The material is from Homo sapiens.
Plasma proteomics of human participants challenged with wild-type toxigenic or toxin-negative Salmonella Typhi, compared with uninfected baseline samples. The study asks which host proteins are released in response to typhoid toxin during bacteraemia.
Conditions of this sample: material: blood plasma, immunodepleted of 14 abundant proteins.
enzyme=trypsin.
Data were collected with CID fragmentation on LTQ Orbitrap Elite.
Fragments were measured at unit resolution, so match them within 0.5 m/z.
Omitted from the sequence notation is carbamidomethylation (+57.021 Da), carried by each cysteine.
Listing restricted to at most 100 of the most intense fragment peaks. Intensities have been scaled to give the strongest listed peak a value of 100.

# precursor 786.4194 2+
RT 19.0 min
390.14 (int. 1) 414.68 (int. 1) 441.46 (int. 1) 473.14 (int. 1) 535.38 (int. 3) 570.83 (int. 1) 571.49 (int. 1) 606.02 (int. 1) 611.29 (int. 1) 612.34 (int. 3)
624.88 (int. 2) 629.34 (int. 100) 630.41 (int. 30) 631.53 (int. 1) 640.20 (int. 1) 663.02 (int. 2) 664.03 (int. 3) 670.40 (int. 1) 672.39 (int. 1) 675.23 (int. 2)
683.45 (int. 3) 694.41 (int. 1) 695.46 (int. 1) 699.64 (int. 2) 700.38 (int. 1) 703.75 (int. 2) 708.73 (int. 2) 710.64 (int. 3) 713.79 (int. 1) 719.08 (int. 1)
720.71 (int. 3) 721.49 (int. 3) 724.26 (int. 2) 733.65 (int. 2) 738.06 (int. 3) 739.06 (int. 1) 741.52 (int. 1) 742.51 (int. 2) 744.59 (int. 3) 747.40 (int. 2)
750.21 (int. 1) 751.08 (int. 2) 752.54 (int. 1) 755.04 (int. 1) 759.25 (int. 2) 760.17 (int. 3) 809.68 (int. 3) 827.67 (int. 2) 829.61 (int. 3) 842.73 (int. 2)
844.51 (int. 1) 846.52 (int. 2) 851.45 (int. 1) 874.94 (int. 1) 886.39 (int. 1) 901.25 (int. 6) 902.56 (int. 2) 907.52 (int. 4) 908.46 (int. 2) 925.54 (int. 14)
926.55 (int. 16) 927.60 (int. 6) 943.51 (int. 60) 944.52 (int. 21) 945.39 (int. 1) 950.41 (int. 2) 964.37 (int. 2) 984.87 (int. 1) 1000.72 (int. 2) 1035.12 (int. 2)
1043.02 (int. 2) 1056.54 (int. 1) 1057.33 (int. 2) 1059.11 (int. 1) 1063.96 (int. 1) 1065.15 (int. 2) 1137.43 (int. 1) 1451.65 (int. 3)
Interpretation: TRRVDTVDPPYPR
Estimated probability: 0.85
PTMs: none
Elemental formula: C68H110N22O21
Calculated monoisotopic mass: 1570.8216 Da
Precursor mass error: +1.7 ppm
Intensity explained: 59%
Neutral mass: 1570.824 Da
Residues the ladder does not order: T1-D8, P9-R13
Identified fragments: 629.34: y5, 943.51: b8, 612.34: y5-NH3, 925.54: b8-H2O, 926.55: b8-NH3 or y8-H2O, 630.41: y5 isotope